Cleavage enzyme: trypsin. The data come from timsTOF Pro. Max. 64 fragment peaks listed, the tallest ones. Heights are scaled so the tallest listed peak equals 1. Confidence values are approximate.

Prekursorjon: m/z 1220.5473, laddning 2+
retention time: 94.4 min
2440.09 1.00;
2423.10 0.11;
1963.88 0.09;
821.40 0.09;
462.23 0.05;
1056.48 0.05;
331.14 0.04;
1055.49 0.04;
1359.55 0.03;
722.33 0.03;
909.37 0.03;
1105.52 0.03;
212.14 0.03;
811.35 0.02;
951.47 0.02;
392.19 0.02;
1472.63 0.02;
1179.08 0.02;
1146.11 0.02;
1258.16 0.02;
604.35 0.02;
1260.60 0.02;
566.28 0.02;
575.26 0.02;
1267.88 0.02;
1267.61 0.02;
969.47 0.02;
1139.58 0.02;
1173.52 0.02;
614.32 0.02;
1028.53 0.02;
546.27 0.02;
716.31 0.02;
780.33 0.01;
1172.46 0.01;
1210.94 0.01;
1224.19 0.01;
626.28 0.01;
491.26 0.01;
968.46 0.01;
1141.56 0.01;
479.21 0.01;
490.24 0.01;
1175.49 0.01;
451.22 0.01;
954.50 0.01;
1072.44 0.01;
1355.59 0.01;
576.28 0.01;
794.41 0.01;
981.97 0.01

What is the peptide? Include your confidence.
AC[Carbamidomethyl]VFPFVFLGETYEGC[Carbamidomethyl]TTEGR
Estimated confidence: 0.99

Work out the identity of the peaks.
  331.14 b3
  462.23 y4
  575.26 b5
  722.33 b6
  780.33 y7
  821.40 b7
  909.37 y8
  968.46 b8
  1055.49 y18++
  1072.44 y9
  1267.61 b11
  1359.55 y12
  1472.63 y13
  2440.09 parent

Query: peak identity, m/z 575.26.
m/z 575.26 represents b5, namely the first 5 residues (ACVFP), charge 1+.

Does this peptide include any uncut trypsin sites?
None.

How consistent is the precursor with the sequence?
Against the calculated m/z of 1220.5510, the error is -3.1 ppm.

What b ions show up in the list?
b3, b5, b6, b7, b8 and b11.